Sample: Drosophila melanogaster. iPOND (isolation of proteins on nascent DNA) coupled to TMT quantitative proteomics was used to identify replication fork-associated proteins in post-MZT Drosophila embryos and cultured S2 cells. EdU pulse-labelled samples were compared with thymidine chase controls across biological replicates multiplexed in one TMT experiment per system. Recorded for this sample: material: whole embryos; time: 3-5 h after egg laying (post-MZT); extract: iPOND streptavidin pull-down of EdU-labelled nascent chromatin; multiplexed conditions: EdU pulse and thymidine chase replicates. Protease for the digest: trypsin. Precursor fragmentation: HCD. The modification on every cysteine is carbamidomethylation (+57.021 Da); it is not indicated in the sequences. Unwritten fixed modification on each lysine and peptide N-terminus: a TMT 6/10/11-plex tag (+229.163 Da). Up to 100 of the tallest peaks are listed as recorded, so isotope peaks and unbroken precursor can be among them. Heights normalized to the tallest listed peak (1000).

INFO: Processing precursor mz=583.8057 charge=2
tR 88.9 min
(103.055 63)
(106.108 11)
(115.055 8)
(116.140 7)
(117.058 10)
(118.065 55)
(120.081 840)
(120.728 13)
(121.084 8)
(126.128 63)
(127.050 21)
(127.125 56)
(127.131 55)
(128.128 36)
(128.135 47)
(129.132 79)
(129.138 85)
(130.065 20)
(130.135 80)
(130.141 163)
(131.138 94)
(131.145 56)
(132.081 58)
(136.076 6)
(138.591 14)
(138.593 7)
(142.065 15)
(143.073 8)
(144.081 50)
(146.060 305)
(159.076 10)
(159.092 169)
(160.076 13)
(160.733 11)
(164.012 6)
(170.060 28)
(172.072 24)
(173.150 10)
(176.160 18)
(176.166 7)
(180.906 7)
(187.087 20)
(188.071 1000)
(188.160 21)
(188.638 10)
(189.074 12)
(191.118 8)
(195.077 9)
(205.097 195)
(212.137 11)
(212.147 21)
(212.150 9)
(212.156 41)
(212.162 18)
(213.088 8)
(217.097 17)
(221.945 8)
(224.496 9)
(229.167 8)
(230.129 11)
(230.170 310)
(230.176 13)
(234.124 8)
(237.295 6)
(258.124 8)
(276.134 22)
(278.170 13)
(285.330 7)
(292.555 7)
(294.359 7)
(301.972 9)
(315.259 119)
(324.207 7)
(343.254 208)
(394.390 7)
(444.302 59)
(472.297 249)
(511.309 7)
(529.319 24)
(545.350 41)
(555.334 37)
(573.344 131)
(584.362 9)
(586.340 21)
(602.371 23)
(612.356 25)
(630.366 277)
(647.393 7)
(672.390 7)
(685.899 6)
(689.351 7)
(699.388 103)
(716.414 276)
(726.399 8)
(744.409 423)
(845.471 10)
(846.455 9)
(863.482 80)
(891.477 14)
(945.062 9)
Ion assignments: 205.097 y1+ +W | 276.134 y2+ +A | 343.254 b1+ +L | 472.297 b2+ +E | 573.344 b3+ +T | 630.366 b4+ +G | 744.409 b5+ +N | 891.477 b6+ +F | 187.087 y1-H2O+ | 258.124 y2-H2O+ | 555.334 b3-H2O+ | 612.356 b4-H2O+ | 726.399 b5-H2O+ | 315.259 a1+ | 444.302 a2+ | 545.350 a3+ | 602.371 a4+ | 716.414 a5+ | 863.482 a6+ | 159.076 internal-TG | 172.072 internal-GN | 120.081 F immonium | 159.092 W immonium | 230.170 whole tag | 126.128 reporter | 127.125 reporter | 127.131 reporter | 128.128 reporter | 128.135 reporter | 129.132 reporter | 129.138 reporter | 130.135 reporter | 130.141 reporter | 131.138 reporter | 131.145 reporter | 121.084 F immonium iso1
Assignment: LETGNFAW, very high
PTMs: only the fixed ones
Molecular formula: C52[13C]4H80N11[15N]O15
Monoisotopic mass: 1165.5971 Da
Backbone bonds with an ion: 7 of 7
Protein: Small ribosomal subunit protein eS8 (RpS8, Q8MLY8)
Protein's organism: Drosophila melanogaster
Precursor neutral mass: 1165.597 Da
Order not fixed by the main ion series: none